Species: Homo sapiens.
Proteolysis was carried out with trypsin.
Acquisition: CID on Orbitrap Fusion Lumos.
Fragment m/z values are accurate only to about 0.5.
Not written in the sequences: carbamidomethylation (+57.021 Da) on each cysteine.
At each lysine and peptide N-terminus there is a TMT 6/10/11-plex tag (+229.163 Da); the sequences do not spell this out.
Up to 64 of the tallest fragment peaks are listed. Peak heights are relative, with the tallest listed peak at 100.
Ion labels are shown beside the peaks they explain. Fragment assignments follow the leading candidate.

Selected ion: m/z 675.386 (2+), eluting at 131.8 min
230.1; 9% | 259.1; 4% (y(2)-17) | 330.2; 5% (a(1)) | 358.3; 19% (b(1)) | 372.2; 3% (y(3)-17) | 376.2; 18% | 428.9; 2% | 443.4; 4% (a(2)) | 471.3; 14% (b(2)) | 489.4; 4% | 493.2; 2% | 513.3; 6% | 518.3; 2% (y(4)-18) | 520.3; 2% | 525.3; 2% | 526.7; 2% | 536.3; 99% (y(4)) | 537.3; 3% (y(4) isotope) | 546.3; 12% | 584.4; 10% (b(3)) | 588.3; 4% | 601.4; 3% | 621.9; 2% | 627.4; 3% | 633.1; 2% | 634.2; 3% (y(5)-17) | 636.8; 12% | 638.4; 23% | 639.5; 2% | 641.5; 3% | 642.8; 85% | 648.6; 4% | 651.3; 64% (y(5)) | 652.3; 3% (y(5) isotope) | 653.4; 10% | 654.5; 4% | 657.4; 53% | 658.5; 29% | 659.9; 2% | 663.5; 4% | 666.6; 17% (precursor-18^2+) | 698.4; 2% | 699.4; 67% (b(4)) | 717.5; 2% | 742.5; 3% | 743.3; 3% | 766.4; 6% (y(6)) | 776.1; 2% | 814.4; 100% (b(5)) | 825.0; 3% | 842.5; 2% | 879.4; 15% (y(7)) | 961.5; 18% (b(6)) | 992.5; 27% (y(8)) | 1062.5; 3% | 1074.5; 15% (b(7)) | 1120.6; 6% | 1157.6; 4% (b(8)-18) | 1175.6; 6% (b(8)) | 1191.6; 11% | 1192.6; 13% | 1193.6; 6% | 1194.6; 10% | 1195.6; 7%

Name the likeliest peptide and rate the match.
QIIDDFITR
Chance of being right: 99%